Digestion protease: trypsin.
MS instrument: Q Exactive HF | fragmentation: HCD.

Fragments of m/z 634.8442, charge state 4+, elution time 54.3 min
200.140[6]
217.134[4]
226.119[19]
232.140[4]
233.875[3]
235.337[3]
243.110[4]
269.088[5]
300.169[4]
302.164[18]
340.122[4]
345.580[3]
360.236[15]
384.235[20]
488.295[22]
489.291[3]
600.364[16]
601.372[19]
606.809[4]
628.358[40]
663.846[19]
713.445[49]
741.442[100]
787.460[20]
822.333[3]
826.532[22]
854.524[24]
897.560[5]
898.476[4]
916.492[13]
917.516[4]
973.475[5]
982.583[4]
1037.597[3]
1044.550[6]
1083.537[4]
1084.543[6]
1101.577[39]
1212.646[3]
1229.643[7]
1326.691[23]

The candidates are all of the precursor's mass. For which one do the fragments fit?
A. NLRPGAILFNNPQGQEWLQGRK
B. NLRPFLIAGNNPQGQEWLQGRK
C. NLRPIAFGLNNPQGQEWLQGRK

Option B: NLRPFLIAGNNPQGQEWLQGRK.

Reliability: high, 99%
Ions assigned: 200.140 [a2], 226.119 [int PQ], 232.140 [b4-18^2+], 243.110 [int AGN], 300.169 [int WL], 360.236 [y3], 384.235 [b3], 488.295 [y4], 600.364 [a5], 601.372 [y5], 606.809 [y10-17^2+], 628.358 [b5], 663.846 [y11^2+], 713.445 [a6], 741.442 [b6], 787.460 [y6], 826.532 [a7], 854.524 [b7], 898.476 [y16^2+], 916.492 [y7], 982.583 [b9], 1044.550 [y8], 1084.543 [y9-17], 1101.577 [y9], 1229.643 [y10], 1326.691 [y11]